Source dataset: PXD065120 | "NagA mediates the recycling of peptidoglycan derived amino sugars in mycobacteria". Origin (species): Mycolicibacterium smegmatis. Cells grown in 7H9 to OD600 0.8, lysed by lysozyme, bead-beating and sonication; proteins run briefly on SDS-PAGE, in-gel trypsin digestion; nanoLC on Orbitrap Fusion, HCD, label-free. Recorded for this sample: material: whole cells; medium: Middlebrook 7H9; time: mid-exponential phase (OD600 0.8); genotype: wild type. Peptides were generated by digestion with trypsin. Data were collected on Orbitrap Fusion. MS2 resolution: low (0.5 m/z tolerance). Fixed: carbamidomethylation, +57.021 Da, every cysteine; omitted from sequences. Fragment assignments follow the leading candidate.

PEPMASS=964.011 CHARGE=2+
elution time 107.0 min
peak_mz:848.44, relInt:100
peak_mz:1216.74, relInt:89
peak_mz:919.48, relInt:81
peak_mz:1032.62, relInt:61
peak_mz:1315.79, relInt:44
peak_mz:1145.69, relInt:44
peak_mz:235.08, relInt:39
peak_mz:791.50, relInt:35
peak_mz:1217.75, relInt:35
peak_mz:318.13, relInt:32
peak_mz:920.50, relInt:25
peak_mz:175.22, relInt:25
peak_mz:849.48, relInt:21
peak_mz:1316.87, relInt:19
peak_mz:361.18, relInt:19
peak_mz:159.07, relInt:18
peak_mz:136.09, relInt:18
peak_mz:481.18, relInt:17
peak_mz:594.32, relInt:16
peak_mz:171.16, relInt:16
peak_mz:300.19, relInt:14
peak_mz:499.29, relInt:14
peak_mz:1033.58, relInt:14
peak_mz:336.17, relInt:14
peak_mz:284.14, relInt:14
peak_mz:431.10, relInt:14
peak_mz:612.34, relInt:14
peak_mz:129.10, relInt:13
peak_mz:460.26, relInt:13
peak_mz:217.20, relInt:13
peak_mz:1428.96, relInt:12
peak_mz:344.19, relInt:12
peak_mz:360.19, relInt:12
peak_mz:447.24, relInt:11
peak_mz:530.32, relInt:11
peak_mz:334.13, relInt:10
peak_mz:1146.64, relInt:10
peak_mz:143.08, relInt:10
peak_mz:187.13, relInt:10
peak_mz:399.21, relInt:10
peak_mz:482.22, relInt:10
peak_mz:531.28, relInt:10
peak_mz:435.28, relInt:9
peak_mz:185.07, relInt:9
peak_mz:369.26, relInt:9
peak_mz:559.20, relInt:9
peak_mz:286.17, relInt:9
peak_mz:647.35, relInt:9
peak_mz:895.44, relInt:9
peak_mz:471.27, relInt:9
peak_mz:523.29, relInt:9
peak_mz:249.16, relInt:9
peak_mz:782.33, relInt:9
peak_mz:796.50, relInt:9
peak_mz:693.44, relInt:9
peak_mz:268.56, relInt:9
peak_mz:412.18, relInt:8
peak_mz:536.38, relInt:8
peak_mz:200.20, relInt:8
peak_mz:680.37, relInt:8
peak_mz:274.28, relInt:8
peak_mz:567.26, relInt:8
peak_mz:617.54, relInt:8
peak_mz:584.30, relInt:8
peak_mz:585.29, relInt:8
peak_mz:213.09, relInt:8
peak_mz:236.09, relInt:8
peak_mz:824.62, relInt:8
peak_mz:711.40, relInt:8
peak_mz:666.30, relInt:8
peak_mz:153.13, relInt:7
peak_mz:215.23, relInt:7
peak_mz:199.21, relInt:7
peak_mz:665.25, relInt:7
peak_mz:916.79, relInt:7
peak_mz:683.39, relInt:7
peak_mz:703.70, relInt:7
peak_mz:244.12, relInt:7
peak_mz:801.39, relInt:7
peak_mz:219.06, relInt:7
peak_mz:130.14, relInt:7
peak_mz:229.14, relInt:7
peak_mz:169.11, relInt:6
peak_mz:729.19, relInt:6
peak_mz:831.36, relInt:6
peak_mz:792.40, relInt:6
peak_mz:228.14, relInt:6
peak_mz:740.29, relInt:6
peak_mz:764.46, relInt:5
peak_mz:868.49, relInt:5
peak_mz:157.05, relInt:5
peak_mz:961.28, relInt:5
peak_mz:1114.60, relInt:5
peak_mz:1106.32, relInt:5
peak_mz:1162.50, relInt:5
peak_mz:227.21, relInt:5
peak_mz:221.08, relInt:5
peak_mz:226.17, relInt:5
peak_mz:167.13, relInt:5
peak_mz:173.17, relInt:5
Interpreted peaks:
- 848.44: y7
- 1216.74: y11
- 919.48: y8
- 1032.62: y9
- 1315.79: y12
- 1145.69: y10
- 235.08: b2
- 791.50: y6
- 1217.75: y11 iso1
- 318.13: b3-H2O
- 920.50: y8 iso1
- 175.22: y1
- 849.48: y7 iso1
- 1316.87: y12 iso1
- 361.18: y2
- 159.07: imm W
- 136.09: imm Y
- 481.18: b4-H2O
- 594.32: b5-H2O
- 499.29: b4
- 1033.58: y9 iso1
- 336.17: b3
- 612.34: b5
- 460.26: y3
- 217.20: b2-H2O
- 1428.96: y13
- 344.19: y2-NH3
- 1146.64: y10 iso1
- 895.44: b8
- 471.27: a4
- 782.33: b7
- 796.50: y14(2+)
- 693.44: b6-H2O
- 584.30: a5
- 711.40: b6
- 683.39: a6
- 831.36: y7-NH3
- 792.40: y6 iso1
- 764.46: b7-H2O
- 157.05: y1-H2O
Best candidate: M(ox)STYLVALIAGPYAVWR (0.99)
Matched intensity: 66%; Backbone bonds with an ion: 13 of 16; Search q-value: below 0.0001; Protein: Aminopeptidase N (MSMEI_4573, I7FI17); Taxon: Mycolicibacterium smegmatis; Order not fixed by the main ion series: M1-S2, P12-A14